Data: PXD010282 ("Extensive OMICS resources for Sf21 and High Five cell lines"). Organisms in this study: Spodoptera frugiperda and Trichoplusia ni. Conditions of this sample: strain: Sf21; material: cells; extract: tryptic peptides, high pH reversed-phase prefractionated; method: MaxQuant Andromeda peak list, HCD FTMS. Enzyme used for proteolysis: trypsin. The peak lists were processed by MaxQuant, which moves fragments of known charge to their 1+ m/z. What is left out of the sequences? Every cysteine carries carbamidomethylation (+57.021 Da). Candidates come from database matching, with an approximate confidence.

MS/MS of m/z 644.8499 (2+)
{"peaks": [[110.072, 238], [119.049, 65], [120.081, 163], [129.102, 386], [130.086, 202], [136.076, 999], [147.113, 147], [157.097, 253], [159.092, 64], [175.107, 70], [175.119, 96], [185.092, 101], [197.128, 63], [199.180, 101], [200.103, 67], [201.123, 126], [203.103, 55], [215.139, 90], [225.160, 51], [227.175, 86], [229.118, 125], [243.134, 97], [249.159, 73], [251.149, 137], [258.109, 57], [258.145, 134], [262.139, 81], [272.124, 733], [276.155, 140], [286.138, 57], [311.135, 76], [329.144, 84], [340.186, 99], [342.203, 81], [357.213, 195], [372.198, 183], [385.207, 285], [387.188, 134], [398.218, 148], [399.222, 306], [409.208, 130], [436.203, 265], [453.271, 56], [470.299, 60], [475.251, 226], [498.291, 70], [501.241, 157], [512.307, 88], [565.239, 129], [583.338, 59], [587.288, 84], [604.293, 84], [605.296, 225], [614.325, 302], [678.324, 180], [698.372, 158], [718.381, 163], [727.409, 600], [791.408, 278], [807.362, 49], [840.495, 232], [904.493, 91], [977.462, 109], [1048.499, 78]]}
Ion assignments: 175.12 y1, 565.24 y5, 678.32 y6, 791.41 y7, 904.49 y8, 157.10 b2, 272.12 b3, 385.21 b4, 498.29 b5, 372.20 y4-CH4SO, 501.24 y5-CH4SO, 614.33 y6-CH4SO, 727.41 y7-CH4SO, 840.50 y8-CH4SO, 129.10 a2, 357.21 a4, 470.30 a5, 342.20 DLI internal
First choice: GVDLIILEGM(ox)GR - 99%
Precursor error: -0.3 ppm
Explained intensity: 41%
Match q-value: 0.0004